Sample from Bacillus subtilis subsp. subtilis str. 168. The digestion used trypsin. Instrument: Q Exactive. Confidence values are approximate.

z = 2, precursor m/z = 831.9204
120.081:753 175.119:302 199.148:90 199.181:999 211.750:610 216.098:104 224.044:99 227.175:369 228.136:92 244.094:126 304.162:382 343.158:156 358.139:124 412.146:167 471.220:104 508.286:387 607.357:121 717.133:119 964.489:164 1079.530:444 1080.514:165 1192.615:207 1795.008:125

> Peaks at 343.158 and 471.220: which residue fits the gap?
The step is 128.062; glutamine (Q) has residue mass 128.059 and matches it.

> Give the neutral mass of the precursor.
A neutral mass of 1661.826 Da follows from (m/z − 1.00728) × 2.

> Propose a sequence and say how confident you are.
1. IGGDQLDEDIVSFVR - high, 99%

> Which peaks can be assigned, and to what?
mz,ion
120.081,immonium F
175.119,y1+
216.098,DQ-CO internal
228.136,b3+
244.094,DQ internal
343.158,b4+
471.220,b5+
508.286,y4+
607.357,y5+
1079.530,y9+
1192.615,y10+

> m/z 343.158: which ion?
m/z 343.158 is labelled b4+, which refers to the first 4 residues (IGGD), charge 1+.

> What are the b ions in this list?
b3, b4 and b5.

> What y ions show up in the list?
y1, y4, y5, y9 and y10.

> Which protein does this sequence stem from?
Cell shape-determining protein MreBH (mreBH, P39763), residues 180 to 194.